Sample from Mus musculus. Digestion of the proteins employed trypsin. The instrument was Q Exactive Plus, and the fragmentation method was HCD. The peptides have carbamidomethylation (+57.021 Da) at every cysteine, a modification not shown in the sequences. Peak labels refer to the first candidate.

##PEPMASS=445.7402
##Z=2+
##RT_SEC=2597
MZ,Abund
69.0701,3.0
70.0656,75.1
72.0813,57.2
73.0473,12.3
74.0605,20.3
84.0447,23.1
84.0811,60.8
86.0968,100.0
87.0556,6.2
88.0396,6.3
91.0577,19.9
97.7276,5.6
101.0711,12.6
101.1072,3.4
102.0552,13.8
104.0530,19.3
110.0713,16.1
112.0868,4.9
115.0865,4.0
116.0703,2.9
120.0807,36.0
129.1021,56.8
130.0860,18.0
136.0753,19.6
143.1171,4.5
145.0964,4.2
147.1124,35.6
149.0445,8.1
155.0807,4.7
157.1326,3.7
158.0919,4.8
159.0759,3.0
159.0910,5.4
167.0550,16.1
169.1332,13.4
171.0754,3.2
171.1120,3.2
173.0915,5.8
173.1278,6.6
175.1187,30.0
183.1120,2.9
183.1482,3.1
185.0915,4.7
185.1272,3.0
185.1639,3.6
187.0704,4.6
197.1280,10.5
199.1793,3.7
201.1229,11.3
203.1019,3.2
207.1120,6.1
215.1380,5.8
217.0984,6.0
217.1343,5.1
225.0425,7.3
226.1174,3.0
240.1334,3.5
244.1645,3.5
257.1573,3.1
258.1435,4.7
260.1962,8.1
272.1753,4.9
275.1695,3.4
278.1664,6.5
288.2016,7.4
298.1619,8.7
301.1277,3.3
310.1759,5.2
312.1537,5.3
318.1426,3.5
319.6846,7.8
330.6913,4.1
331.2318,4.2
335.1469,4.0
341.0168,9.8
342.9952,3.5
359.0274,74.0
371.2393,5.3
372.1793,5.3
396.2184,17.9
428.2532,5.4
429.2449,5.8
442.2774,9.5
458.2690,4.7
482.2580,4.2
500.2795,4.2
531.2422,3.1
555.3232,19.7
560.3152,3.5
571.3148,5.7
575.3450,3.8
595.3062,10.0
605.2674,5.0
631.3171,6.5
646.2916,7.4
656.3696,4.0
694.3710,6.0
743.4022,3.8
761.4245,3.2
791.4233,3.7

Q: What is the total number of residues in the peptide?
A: 8 residues in total.

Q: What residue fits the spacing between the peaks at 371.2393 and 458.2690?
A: The gap equals 87.0297 and corresponds to serine (S), which has a residue mass of 87.0320.

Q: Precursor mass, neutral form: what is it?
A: It comes to 889.466 Da, via (m/z − 1.00728) × 2.

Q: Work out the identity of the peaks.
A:
70.0656 Imm-P
72.0813 Imm-V
120.0807 Imm-F
175.1187 y1+
74.0605 Imm-T
555.3232 y5+
319.6846 y6-H2O++
278.1664 y5++
207.1120 a2+
217.0984 b2-H2O+
371.2393 y3+
112.0868 Imm-R-NH3
158.0919 y1-NH3+
458.2690 y4+
656.3696 y6+
743.4022 y7+
318.1426 b3-H2O+
257.1573 y2-NH3+

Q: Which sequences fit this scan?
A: FSTPSPVR (confidence 99%)

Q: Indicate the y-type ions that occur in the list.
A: y1, y3, y4, y5, y6 and y7.

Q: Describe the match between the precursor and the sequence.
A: Against the calculated m/z of 445.7402, the error is +0.1 ppm.

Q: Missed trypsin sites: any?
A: It has none.